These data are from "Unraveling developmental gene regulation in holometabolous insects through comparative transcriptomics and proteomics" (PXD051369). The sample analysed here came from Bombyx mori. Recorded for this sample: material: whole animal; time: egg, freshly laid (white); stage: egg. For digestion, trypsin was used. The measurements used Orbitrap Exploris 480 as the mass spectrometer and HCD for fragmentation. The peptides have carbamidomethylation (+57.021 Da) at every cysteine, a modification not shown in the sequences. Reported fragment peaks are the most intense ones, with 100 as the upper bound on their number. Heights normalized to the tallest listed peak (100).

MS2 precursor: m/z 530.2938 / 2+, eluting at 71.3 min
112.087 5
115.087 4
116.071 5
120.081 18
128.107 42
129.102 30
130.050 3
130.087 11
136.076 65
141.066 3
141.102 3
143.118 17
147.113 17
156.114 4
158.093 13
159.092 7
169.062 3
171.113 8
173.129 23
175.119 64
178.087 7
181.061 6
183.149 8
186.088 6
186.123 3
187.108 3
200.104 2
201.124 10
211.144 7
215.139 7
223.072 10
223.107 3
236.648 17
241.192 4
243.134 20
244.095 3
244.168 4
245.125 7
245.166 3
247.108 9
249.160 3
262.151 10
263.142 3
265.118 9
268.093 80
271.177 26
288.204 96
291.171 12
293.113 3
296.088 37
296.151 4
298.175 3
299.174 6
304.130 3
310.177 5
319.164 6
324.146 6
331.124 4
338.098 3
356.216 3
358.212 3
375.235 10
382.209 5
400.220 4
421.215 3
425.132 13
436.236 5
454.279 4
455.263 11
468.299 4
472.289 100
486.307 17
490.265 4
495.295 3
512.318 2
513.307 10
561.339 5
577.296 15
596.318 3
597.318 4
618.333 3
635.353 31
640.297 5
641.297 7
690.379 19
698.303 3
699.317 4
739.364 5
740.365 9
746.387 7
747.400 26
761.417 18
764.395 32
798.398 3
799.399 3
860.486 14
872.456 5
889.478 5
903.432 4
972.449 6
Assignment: GLQALSSLDR
Confidence: 0.95
Lower-ranked matches: GLQALSSDLR - 0.05
PTMs: none
Calculated mass: 1058.5720 Da
Error: +1.0 ppm
Share of listed intensity explained: 17%
Protein: UBR-type domain-containing protein (A0A8R1WJC9)
Observed mass: 1058.573 Da
Order not shown by the fragments: G1-L2, S7-D9
Fragment assignments, taking the likeliest candidate:
immonium R-NH3 112.09
a2 143.12
y1-NH3 158.09
b2 171.11
y1 175.12
a3 271.18
b3 299.17
y8-H2O(2+) 436.24
y4 490.27
y5 577.30
y6 690.38
y7 761.42
y8-NH3 872.46
y8 889.48